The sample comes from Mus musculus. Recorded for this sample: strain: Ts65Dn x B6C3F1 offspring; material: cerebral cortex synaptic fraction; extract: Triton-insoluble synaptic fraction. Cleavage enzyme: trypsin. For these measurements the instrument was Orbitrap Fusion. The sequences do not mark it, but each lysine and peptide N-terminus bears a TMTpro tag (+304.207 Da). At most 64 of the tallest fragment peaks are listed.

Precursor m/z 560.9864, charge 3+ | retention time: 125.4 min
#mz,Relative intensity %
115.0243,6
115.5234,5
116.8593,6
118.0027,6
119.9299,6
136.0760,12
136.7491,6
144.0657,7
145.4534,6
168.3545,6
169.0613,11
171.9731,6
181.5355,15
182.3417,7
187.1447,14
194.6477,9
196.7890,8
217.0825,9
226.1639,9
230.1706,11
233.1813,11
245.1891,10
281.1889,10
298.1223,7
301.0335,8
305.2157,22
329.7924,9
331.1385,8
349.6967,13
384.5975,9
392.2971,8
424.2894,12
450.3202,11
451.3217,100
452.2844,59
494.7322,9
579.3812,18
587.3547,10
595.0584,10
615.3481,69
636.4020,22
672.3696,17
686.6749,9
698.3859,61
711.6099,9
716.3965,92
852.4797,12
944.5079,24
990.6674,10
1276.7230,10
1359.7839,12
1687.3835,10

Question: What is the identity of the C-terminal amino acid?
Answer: K, lysine.

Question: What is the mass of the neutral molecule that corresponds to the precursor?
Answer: 1679.937 Da, found by subtracting 1.00728 from the m/z and multiplying the difference by 3.

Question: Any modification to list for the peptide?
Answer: No, none to report.

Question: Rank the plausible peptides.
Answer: FYTIDTGQK (99%)

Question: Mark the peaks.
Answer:
451.3217  y1 +K
226.1639  y1^2+
579.3812  y2 +Q
636.4020  y3 +G
852.4797  y5 +DT
452.2844  b1 +F
615.3481  b2 +Y
716.3965  b3 +T
944.5079  b5 +ID
698.3859  b3-H2O
424.2894  a1
587.3547  a2
217.0825  int DT
136.0760  immonium Y
305.2157  whole tag

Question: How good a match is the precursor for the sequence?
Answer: From the calculated m/z, 560.9866, an error of -0.4 ppm follows.

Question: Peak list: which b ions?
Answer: b1, b2, b3 and b5.